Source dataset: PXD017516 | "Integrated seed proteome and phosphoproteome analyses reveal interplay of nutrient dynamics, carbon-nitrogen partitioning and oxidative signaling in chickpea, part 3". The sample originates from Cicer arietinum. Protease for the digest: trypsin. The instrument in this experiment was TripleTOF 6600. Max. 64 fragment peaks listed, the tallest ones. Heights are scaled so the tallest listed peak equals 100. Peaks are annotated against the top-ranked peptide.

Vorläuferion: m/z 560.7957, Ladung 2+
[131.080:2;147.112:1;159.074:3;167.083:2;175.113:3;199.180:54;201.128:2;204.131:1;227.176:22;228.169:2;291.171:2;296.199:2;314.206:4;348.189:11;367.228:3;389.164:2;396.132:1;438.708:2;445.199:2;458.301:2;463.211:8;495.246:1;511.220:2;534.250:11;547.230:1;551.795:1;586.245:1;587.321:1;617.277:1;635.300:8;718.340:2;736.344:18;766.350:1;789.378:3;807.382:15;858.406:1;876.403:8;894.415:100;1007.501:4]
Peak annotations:
147.112	y1 +K
204.131	y2 +G
291.171	y3 +S
348.189	y4 +G
463.211	y5 +D
534.250	y6 +A
635.300	y7 +T
736.344	y8 +T
807.382	y9 +A
894.415	y10 +S
1007.501	y11 +I
227.176	b2 +LI
314.206	b3 +S
445.199	y5-18
617.277	y7-18
718.340	y8-18
789.378	y9-18
876.403	y10-18
438.708	y10-18^2
495.246	y11-18^2
296.199	b3-18
367.228	b4-18
199.180	a2
551.795	p-18^2
389.164	int. TTAD
Assignment: LISATTADGSGK (high)
PTMs: none
Theoretical neutral mass: 1119.5772 Da
Mass error: -0.3 ppm
Share of listed intensity explained: 93%
Bonds covered: 11 of 11
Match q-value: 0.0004
From protein: Lipoxygenase (LOC101491624, A0A1S2YV39)
Organism: Cicer arietinum
Neutral mass: 1119.577 Da